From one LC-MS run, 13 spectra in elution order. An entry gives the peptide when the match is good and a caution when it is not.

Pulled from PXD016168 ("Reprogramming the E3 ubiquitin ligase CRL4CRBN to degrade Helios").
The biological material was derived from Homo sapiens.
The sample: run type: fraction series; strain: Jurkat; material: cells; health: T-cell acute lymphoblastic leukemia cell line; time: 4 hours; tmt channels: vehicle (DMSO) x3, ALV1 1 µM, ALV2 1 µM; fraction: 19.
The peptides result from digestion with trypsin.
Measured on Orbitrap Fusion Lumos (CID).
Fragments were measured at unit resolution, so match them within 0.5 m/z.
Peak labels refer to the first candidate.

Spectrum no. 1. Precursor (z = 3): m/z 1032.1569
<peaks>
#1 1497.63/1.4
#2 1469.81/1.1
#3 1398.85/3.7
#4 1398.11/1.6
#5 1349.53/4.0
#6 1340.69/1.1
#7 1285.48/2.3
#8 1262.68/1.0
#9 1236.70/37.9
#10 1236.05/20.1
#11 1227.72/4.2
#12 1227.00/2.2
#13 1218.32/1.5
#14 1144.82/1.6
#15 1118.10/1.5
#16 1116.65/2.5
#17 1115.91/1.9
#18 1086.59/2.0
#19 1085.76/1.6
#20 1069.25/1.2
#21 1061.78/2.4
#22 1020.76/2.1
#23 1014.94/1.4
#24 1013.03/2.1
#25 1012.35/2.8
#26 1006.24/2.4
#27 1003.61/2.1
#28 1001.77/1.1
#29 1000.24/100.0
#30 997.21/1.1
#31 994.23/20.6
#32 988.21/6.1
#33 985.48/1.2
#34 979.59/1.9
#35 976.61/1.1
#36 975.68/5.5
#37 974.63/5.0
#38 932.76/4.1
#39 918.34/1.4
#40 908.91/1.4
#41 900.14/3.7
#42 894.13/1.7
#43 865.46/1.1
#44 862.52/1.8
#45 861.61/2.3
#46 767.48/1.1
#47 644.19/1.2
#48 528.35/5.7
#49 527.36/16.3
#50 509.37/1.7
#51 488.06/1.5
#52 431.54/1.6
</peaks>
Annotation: no assignments
What it could be: unassigned

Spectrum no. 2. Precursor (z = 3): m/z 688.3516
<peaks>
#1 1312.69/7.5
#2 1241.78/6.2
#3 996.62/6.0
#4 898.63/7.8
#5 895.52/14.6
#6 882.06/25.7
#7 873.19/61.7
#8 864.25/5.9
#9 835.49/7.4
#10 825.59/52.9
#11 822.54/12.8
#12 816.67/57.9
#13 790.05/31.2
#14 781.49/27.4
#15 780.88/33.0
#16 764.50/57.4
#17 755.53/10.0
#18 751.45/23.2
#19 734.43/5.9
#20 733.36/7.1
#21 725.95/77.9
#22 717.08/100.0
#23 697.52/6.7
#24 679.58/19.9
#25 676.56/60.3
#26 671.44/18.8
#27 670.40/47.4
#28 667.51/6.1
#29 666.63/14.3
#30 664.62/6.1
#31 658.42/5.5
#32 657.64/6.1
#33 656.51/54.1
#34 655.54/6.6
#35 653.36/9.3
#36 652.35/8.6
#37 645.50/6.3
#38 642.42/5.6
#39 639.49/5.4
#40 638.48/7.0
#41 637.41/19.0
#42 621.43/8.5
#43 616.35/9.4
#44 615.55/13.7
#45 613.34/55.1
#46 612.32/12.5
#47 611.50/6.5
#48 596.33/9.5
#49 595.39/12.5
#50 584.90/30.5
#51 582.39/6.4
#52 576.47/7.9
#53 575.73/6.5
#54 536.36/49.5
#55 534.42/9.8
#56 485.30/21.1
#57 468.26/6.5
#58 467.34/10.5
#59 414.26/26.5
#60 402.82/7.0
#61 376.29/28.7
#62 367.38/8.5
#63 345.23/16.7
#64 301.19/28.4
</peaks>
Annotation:
* 376.29 = y1
* 536.36 = y2
* 637.41 = y3
* 751.45 = y4
* 822.54 = y5
* 534.42 = y8^2
* 584.90 = y9^2
* 697.52 = y12^2
* 725.95 = y13^2
* 790.05 = y14^2
* 825.59 = y15^2
* 882.06 = y16^2
* 301.19 = b3
* 414.26 = b4
* 485.30 = b5
* 613.34 = b6
* 670.40 = b7
* 895.52 = b10
* 996.62 = b11
* 1241.78 = b14
* 621.43 = b14^2
* 1312.69 = b15
* 764.50 = b17^2
* 733.36 = y4-H2O
* 611.50 = y10-H2O^2
* 717.08 = y13-H2O^2
* 467.34 = b5-H2O
* 595.39 = b6-H2O
* 652.35 = b7-H2O
* 653.36 = b7-NH3
* 755.53 = b17-H2O^2
* 835.49 = b18-H2O^2
* 642.42 = a7
* 638.48 = y3+i
* 671.44 = b7+i
What it could be:
1. NSVLAQGPGATSSAANTC[+57.0215]K[+229.1629] | 99%

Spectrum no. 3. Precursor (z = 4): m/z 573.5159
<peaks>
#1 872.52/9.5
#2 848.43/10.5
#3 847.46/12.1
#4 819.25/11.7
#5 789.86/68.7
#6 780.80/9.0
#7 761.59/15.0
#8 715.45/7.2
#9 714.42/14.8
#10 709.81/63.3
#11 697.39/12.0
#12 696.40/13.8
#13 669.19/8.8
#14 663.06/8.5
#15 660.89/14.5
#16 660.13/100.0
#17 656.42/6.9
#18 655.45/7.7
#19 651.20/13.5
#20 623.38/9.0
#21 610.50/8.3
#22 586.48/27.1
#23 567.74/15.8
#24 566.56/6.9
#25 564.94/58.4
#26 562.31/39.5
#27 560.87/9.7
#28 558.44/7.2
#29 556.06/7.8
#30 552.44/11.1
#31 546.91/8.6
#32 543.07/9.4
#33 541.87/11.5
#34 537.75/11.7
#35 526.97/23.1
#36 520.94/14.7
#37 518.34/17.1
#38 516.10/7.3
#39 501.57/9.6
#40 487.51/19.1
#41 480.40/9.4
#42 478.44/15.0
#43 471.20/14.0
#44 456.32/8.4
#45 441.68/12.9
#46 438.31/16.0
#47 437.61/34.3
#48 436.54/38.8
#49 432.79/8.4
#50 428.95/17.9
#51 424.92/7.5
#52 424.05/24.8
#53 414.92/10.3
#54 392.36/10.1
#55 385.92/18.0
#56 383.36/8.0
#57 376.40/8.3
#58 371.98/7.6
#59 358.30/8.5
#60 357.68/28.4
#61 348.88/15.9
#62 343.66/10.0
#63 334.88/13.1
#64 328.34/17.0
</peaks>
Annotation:
* 518.34 = y4
* 655.45 = y5
* 586.48 = y10^2
* 660.13 = y11^2
* 709.81 = y12^2
* 714.42 = b4
* 357.68 = b4^2
* 560.87 = b7^2
* 761.59 = b11^2
* 715.45 = b4+i
What it could be:
1. [+229.1629]-MTN[+0.9840]HC[+57.0215]VFSANEDHETIR | 90%

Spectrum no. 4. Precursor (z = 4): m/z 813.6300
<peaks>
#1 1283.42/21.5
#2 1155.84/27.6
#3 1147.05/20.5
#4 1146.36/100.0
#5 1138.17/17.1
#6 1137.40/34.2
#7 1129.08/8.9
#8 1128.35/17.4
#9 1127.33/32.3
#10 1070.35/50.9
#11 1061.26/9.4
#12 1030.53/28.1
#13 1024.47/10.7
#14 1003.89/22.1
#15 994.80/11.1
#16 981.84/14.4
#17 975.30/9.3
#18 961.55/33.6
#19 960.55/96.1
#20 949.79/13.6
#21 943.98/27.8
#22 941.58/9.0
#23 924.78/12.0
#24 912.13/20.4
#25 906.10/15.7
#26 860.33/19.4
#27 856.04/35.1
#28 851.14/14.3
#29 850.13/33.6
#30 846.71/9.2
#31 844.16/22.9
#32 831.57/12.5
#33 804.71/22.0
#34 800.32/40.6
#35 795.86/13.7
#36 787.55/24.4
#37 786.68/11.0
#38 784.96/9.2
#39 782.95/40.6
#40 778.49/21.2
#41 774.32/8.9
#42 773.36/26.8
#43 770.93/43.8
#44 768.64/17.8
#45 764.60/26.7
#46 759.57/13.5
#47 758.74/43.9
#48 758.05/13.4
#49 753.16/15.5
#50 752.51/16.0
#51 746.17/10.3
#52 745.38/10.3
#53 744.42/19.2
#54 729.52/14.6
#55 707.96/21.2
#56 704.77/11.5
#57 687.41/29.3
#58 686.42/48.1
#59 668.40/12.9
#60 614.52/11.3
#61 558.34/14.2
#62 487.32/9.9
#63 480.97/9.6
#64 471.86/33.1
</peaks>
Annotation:
* 686.42 = y7
* 773.36 = y8
* 941.58 = y10
* 782.95 = y16^2
* 860.33 = y18^2
* 924.78 = y19^2
* 975.30 = y20^2
* 1003.89 = y21^2
* 1146.36 = y24^2
* 487.32 = b2
* 558.34 = b3
* 744.42 = b5
* 960.55 = b7
* 844.16 = b15^2
* 1070.35 = b19^2
* 1127.33 = b20^2
* 1155.84 = b21^2
* 1283.42 = b24^2
* 668.40 = y7-H2O
* 831.57 = y17^2 or b6
* 745.38 = b5+i
* 774.32 = y8+i
* 961.55 = b7+i
What it could be:
1. [+229.1629]-EQAEGSEPTSGTEGPEHSVNGPASPALNQGS selected as M+1 | 90%
2. [+229.1629]-EQAEGSEPTSGTEGPEHSVN[+0.9840]GPASPALNQGS | 10%
Either deamidation, or the instrument picked a heavier isotope.

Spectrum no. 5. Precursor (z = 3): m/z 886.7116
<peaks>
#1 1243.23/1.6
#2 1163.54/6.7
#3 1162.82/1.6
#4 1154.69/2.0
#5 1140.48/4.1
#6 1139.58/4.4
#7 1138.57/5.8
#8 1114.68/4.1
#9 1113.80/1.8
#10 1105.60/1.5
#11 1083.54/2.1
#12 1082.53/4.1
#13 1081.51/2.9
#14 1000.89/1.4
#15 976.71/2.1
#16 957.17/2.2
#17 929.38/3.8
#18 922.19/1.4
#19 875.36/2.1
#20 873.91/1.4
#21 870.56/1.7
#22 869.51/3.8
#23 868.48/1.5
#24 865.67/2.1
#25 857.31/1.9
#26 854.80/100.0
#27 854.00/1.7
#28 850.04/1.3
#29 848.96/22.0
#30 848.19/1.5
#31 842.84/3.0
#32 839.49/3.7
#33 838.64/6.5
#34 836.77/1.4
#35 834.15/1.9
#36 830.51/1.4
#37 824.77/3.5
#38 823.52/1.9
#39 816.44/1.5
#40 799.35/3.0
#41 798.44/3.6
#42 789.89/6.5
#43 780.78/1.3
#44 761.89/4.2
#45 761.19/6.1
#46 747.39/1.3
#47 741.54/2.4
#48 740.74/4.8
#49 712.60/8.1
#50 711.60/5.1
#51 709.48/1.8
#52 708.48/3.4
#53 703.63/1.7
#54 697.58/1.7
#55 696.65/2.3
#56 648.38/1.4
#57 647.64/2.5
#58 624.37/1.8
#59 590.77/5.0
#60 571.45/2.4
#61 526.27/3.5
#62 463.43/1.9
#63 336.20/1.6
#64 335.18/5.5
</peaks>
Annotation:
* 335.18 = y2
* 798.44 = y7
* 1081.51 = y10
* 1138.57 = y11
* 571.45 = b3
* 708.48 = b4
* 875.36 = b5
* 761.19 = b11^2
* 647.64 = b10-H3PO4^2
* 740.74 = b12-H3PO4^2
* 838.64 = b14-H3PO4^2
* 709.48 = b4+i
* 1139.58 = y11+i
What it could be:
1. [+229.1629]-DLLHS[+79.9663]EGSENEGPVSSSSSDC[+57.0215]R | 70%
2. [+229.1629]-DLLHSEGS[+79.9663]ENEGPVSSSSSDC[+57.0215]R | 25%
The site of the modification is ambiguous.

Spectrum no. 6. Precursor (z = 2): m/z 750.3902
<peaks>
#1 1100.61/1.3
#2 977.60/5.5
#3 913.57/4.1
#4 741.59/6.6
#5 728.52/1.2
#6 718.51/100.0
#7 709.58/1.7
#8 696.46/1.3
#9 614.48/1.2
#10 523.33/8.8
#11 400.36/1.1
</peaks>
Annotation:
* 523.33 = y4
* 1100.61 = y9
* 400.36 = b2
* 614.48 = b4
* 977.60 = b7
* 741.59 = parent-H2O^2
What it could be:
1. [+229.1629]-GITLTM[+15.9949]DYQGR | 85%

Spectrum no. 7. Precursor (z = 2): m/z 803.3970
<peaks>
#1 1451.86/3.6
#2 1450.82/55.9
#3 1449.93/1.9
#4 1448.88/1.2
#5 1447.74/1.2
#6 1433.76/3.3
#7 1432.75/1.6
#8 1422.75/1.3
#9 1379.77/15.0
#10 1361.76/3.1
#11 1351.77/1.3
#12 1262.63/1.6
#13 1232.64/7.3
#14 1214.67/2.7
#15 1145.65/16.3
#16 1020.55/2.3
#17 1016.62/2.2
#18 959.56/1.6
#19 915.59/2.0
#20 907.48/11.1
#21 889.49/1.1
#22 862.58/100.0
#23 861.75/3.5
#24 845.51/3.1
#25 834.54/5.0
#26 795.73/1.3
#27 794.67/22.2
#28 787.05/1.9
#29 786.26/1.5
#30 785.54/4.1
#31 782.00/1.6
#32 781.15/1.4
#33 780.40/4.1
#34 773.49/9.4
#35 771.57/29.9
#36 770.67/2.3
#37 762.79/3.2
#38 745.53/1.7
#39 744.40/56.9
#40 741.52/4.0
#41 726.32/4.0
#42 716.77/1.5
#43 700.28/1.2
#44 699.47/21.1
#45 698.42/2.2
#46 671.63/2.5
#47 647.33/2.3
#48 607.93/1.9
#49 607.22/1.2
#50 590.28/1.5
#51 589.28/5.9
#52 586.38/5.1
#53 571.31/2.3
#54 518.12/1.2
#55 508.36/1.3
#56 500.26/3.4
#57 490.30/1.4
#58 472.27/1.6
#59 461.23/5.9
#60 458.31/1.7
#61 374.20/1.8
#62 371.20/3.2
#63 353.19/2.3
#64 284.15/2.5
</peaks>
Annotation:
* 374.20 = y3
* 461.23 = y4
* 647.33 = y6
* 744.40 = y7
* 907.48 = y8
* 1020.55 = y9
* 586.38 = b3
* 699.47 = b4
* 862.58 = b5
* 959.56 = b6
* 1016.62 = b7
* 1145.65 = b8
* 1232.64 = b9
* 1379.77 = b10
* 1450.82 = b11
* 726.32 = y7-H2O
* 845.51 = b5-NH3
* 1214.67 = b9-H2O
* 1361.76 = b10-H2O
* 1433.76 = b11-NH3
* 834.54 = a5
* 794.67 = parent-H2O^2
* 700.28 = b4+i
* 745.53 = y7+i
* 1451.86 = b11+i
What it could be:
1. [+229.1629]-NNQLYPGESFAH | 99%

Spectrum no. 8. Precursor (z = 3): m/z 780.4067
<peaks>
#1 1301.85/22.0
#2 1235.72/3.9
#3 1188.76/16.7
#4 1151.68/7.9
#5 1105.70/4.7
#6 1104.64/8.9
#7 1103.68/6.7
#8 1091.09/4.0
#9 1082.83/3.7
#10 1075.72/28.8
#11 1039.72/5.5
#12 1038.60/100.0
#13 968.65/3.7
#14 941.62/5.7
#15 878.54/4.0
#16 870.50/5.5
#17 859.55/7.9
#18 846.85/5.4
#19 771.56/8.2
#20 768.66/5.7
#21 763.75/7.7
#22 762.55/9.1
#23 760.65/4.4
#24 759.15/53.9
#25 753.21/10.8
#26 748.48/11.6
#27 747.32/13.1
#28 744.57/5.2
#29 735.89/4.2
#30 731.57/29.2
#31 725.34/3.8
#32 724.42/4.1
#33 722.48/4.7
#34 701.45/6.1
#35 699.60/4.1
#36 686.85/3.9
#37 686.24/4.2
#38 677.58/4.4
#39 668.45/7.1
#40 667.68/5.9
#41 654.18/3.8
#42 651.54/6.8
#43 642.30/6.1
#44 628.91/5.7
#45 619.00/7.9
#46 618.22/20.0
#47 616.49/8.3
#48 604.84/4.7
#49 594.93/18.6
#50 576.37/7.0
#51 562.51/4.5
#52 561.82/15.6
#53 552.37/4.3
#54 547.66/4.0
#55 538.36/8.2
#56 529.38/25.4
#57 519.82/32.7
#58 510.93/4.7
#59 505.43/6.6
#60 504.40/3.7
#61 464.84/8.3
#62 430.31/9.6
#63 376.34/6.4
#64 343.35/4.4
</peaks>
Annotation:
* 668.45 = y6
* 870.50 = y8
* 941.62 = y9
* 1038.60 = y10
* 519.82 = y10^2
* 1151.68 = y11
* 576.37 = y11^2
* 968.65 = y18^2
* 616.49 = b4
* 859.55 = b6
* 430.31 = b6^2
* 1075.72 = b8
* 538.36 = b8^2
* 1188.76 = b9
* 594.93 = b9^2
* 1301.85 = b10
* 376.34 = a2
* 1039.72 = y10+i
What it could be:
1. [+229.1629]-SSLVNESEIIPASN[+0.9840]GHEVAR | 95%

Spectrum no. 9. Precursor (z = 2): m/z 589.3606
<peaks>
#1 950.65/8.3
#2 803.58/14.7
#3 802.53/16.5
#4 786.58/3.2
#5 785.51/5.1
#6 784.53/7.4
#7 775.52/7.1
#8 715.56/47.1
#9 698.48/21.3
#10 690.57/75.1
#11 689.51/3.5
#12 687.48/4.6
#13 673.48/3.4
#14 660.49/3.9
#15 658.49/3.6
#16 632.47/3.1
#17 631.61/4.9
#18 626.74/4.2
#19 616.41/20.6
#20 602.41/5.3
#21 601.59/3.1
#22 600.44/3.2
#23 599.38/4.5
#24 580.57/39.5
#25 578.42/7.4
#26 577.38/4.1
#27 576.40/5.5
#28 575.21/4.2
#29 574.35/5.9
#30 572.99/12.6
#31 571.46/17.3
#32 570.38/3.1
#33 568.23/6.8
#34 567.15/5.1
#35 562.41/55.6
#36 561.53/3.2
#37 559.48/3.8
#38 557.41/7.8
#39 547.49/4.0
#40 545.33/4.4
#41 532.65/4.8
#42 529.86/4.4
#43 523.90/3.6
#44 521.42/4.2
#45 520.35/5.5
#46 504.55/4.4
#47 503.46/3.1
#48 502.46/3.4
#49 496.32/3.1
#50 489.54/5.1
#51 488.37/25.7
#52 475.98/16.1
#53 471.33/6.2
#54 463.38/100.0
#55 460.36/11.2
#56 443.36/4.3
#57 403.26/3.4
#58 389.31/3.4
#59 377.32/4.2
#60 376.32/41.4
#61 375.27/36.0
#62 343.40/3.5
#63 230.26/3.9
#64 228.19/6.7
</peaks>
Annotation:
* 376.32 = y1
* 463.38 = y2
* 562.41 = y3
* 690.57 = y4
* 803.58 = y5
* 950.65 = y6
* 475.98 = y6^2
* 228.19 = b2
* 375.27 = b3
* 488.37 = b4
* 616.41 = b5
* 715.56 = b6
* 802.53 = b7
* 673.48 = y4-NH3
* 471.33 = b4-NH3
* 599.38 = b5-NH3
* 698.48 = b6-NH3
* 784.53 = b7-H2O
* 460.36 = a4
* 687.48 = a6
* 580.57 = parent-H2O^2
* 377.32 = y1+i
* 489.54 = b4+i
What it could be:
1. LNFIQVSK[+229.1629] | 99%

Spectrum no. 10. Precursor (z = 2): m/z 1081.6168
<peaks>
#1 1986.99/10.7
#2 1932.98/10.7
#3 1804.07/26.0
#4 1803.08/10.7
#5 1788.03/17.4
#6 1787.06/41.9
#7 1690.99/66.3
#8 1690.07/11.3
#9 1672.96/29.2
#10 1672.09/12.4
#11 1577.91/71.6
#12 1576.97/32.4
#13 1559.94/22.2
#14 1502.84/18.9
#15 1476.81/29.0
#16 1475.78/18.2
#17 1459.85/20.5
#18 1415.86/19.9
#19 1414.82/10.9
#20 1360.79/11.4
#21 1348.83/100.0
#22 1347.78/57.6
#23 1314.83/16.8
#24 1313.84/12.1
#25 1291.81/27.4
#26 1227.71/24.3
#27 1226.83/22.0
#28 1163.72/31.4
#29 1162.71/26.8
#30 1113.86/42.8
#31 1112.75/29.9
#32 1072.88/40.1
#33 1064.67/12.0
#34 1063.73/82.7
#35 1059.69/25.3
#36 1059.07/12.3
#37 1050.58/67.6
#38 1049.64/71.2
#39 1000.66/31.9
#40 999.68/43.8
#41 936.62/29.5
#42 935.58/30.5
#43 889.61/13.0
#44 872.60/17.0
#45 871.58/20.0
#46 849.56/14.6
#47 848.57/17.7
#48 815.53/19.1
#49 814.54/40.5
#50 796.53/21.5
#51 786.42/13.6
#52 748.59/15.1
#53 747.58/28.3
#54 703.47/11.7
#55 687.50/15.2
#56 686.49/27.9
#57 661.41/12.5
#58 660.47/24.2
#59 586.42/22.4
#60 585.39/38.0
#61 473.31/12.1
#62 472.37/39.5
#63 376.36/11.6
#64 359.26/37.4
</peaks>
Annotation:
* 376.36 = y1
* 660.47 = y4
* 747.58 = y5
* 848.57 = y6
* 935.58 = y7
* 1049.64 = y8
* 1162.71 = y9
* 1347.78 = y11
* 1475.78 = y12
* 1576.97 = y13
* 1690.07 = y14
* 1803.08 = y15
* 359.26 = b1
* 472.37 = b2
* 585.39 = b3
* 686.49 = b4
* 814.54 = b5
* 871.58 = b6
* 999.68 = b7
* 1112.75 = b8
* 1226.83 = b9
* 1313.84 = b10
* 1414.82 = b11
* 1672.09 = b14
* 1559.94 = y13-NH3
* 1672.96 = y14-NH3
* 796.53 = b5-H2O
* 661.41 = y4+i
* 687.50 = b4+i
* 748.59 = y5+i
* 815.53 = b5+i
* 1000.66 = b7+i
What it could be:
1. [+229.1629]-EILTQGQINSTSGLNK[+229.1629] selected as M+1 | 80%
2. [+229.1629]-EILTQGQIN[+0.9840]STSGLNK[+229.1629] | 15%
Either deamidation, or the instrument picked a heavier isotope.

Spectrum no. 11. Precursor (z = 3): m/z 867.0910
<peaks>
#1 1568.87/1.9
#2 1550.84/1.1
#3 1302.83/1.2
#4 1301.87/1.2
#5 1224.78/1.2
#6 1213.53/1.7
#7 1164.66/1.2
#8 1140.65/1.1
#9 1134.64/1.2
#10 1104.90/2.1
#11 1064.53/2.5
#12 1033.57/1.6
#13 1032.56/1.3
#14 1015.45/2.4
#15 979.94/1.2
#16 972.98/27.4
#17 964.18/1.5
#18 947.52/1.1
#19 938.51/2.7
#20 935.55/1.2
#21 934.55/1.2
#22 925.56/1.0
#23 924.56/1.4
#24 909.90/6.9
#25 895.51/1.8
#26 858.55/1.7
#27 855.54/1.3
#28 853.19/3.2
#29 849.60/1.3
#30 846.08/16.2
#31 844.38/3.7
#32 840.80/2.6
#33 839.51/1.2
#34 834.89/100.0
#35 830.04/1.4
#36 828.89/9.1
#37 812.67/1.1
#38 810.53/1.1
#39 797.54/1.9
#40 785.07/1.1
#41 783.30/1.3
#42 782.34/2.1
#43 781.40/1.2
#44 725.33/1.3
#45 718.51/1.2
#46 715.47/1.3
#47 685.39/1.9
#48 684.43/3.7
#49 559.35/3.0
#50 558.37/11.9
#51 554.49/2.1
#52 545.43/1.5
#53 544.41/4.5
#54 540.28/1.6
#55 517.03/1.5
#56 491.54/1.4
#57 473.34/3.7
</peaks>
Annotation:
* 558.37 = y5
* 782.34 = y7
* 473.34 = b2
* 544.41 = b3
* 853.19 = b14^2
* 684.43 = y7-H3PO4
* 797.54 = y8-H3PO4
* 934.55 = y9-H3PO4
* 972.98 = b17-H3PO4^2
* 834.89 = parent-H3PO4^3
* 545.43 = b3+i
* 559.35 = y5+i
* 685.39 = y7-H3PO4+i
* 783.30 = y7+i
What it could be:
1. [+229.1629]-QDAPPWGSGVELTHLGS[+79.9663]PSAQR | 90%
2. [+229.1629]-QDAPPWGSGVELTHLGSPS[+79.9663]AQR | 5%
The site of the modification is ambiguous.

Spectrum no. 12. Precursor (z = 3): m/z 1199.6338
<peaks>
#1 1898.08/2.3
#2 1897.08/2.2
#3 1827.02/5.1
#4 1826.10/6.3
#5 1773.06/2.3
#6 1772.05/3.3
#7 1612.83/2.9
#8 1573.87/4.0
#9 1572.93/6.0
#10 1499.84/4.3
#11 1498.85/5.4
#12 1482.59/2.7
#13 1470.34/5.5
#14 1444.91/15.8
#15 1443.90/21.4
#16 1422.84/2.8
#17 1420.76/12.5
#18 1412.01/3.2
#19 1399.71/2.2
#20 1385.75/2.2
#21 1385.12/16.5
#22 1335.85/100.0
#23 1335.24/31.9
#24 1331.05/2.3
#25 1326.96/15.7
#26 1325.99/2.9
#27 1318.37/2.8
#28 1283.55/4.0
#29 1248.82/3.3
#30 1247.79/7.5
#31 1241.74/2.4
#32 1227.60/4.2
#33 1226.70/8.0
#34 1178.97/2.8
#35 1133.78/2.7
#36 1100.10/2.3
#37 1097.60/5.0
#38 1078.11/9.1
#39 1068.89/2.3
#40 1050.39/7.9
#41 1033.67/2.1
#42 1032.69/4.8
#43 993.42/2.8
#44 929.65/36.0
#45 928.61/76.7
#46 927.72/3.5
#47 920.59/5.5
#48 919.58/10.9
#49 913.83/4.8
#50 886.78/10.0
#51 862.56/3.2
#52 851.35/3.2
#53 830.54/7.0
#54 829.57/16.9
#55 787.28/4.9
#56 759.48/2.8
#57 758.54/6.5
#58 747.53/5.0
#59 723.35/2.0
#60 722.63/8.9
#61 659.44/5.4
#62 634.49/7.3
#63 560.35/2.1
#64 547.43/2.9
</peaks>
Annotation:
* 547.43 = y3
* 634.49 = y4
* 747.53 = y5
* 862.56 = y6
* 919.58 = y7
* 1032.69 = y8
* 1133.78 = y9
* 1247.79 = y10
* 1443.90 = y12
* 722.63 = y12^2
* 1572.93 = y13
* 1772.05 = y15
* 886.78 = y15^2
* 1050.39 = y18^2
* 1335.24 = y24^2
* 1385.12 = y25^2
* 560.35 = b3
* 659.44 = b4
* 758.54 = b5
* 829.57 = b6
* 928.61 = b7
* 1241.74 = b10
* 1399.71 = b12
* 1498.85 = b13
* 1612.83 = b14
* 1826.10 = b16
* 913.83 = b16^2
* 1897.08 = b17
* 1482.59 = b27^2
* 1326.96 = y24-NH3^2
* 759.48 = b5+i
* 830.54 = b6+i
* 920.59 = y7+i
* 929.65 = b7+i
* 1033.67 = y8+i
* 1248.82 = y10+i
* 1444.91 = y12+i
* 1499.84 = b13+i
* 1573.87 = y13+i
* 1773.06 = y15+i
* 1827.02 = b16+i
* 1898.08 = b17+i
What it could be:
1. [+229.1629]-SNEVVAVPTN[+0.9840]GTVNNVAQEPVNTLGDISGNK[+229.1629] | 90%

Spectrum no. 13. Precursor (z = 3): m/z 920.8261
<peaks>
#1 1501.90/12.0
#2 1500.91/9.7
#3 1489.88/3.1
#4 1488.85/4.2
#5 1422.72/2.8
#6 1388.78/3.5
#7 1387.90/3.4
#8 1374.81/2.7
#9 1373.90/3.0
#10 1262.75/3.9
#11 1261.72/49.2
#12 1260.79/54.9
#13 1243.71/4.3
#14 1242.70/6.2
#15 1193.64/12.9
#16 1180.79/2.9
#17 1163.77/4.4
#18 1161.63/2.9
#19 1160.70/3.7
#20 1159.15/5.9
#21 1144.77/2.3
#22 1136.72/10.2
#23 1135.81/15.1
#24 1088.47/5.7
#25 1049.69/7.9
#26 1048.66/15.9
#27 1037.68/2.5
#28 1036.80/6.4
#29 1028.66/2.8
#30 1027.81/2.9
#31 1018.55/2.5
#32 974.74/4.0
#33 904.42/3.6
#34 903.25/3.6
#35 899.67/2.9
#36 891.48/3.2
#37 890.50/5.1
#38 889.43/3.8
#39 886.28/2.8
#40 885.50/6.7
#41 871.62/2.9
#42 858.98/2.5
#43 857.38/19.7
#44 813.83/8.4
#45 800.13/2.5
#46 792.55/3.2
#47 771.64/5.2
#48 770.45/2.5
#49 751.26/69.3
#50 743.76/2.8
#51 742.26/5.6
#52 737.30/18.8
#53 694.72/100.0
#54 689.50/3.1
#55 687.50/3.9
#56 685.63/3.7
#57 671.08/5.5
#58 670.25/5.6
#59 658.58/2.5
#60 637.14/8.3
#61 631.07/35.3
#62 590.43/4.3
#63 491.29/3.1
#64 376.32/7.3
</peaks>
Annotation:
* 376.32 = y1
* 590.43 = y3
* 689.50 = y4
* 1048.66 = y8
* 1163.77 = y9
* 1260.79 = y10
* 631.07 = y10^2
* 1373.90 = y11
* 1488.85 = y12
* 813.83 = y13^2
* 1159.15 = y19^2
* 637.14 = b9^2
* 1387.90 = b10
* 694.72 = b10^2
* 1500.91 = b11
* 751.26 = b11^2
* 857.38 = b13^2
* 885.50 = b14^2
* 871.62 = b6-H2O
* 1135.81 = b8 or b19^2
* 1049.69 = y8+i
* 1261.72 = y10+i
* 1374.81 = y11+i
* 1388.78 = b10+i
* 1489.88 = y12+i
What it could be:
1. [+229.1629]-TLWASTFVHDIPN[+0.9840]GSSQVVDK[+229.1629] | 98%